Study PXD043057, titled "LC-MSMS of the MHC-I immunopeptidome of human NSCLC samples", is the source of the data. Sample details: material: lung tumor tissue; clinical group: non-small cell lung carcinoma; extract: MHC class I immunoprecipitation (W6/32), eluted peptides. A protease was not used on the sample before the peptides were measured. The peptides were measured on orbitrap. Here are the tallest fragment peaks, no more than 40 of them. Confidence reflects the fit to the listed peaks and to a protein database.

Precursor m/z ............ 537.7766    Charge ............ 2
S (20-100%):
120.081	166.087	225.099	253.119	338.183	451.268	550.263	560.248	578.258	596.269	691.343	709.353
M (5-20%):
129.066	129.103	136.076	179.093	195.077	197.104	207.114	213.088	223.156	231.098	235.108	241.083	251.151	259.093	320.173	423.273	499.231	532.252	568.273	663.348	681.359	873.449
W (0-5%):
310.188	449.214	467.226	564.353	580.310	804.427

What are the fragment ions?
166.087 y1, 120.081 imm(F), 578.258 b5-H2O, 338.183 internal-ISH, 253.119 y2, 691.343 b6-H2O, 225.099 internal-SH, 451.268 internal-ISHL, 709.353 b6, 596.269 b5, 231.098 a2, 681.359 a6, 568.273 a5, 241.083 b2-H2O, 251.151 internal-HL, 320.173 internal-ISH-H2O, 259.093 b2, 197.104 internal-SH-CO, 235.108 y2-H2O, 223.156 internal-HL-CO, 804.427 b7-H2O, 467.226 internal-EISH

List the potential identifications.
EEISHLISF
Confidence: high, 99%
Next best: n/a

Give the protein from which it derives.
Midasin (MDN1, Q9NU22), residues 2968 to 2976.